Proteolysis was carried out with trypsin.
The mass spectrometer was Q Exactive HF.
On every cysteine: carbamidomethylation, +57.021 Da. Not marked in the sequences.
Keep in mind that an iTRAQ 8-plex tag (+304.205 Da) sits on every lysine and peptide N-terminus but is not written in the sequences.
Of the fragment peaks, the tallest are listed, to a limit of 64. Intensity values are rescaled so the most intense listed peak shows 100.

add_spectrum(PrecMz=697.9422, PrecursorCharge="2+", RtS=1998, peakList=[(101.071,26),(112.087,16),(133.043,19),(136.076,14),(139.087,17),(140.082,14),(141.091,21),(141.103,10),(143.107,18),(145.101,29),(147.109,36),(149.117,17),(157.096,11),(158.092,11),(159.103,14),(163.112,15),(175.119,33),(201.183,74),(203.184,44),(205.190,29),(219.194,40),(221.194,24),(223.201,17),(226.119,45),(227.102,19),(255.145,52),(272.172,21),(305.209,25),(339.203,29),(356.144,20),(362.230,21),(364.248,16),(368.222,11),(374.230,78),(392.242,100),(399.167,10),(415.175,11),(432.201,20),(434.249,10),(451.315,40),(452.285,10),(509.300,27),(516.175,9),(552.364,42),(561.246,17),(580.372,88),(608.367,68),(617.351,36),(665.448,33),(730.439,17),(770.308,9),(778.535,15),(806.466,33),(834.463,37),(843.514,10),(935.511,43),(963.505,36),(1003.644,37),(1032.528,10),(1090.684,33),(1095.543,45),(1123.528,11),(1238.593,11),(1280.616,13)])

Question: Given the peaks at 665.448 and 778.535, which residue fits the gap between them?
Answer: The separation is 113.087, consistent with leucine or isoleucine (L/I) at residue mass 113.084.

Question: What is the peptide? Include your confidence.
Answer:
1. SPQILTK (0.99)

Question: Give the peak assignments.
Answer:
mz,ion
101.071,immonium Q
305.209,cleaved tag
364.248,a1
392.242,b1
451.315,y1
552.364,y2
617.351,b3
665.448,y3
730.439,b4
778.535,y4
843.514,b5
1003.644,y6

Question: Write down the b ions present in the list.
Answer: b1, b3, b4 and b5.